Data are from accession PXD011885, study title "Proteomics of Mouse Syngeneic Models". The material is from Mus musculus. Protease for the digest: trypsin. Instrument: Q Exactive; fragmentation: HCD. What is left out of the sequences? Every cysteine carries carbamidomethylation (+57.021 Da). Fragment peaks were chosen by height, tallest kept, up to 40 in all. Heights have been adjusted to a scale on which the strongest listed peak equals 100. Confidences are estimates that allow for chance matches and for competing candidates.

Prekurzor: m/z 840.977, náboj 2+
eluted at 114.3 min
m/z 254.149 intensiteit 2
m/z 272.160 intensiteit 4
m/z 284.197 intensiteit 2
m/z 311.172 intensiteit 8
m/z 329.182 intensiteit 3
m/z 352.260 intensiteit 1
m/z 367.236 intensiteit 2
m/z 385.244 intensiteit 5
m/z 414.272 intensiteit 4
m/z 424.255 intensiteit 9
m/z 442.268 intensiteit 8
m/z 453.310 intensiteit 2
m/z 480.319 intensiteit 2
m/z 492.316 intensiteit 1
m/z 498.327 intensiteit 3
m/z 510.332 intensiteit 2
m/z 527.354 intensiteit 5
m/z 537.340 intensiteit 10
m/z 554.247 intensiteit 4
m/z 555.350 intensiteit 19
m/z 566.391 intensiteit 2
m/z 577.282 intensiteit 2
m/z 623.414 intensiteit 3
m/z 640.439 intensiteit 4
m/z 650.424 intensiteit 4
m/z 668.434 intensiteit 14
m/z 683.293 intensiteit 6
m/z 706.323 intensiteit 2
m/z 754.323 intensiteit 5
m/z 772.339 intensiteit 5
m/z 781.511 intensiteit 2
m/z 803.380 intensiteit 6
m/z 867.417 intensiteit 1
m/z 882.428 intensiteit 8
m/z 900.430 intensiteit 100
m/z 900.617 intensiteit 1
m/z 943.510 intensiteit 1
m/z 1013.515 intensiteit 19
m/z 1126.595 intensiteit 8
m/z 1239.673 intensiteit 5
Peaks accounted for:
- 510.332: y4
- 1013.515: y8
- 1126.595: y9 +L
- 1239.673: y10 +L
- 442.268: b4
- 555.350: b5 +L
- 668.434: b6 +L
- 424.255: b4-H2O
- 537.340: b5-H2O
- 650.424: b6-H2O
- 414.272: a4
- 527.354: a5
- 640.439: a6
Possible identities:
  QVITLLMDEQLLHK (85%)
Molecular formula: C75H129N19O22S
Protein match: ENTH domain containing 1 (Enthd1, E9Q1Z2)
Location: 126-139
Taxon: Mus musculus
Precursor neutral mass: 1679.939 Da
Residues the ladder does not order: Q1-T4, M7-Q10, L11-K14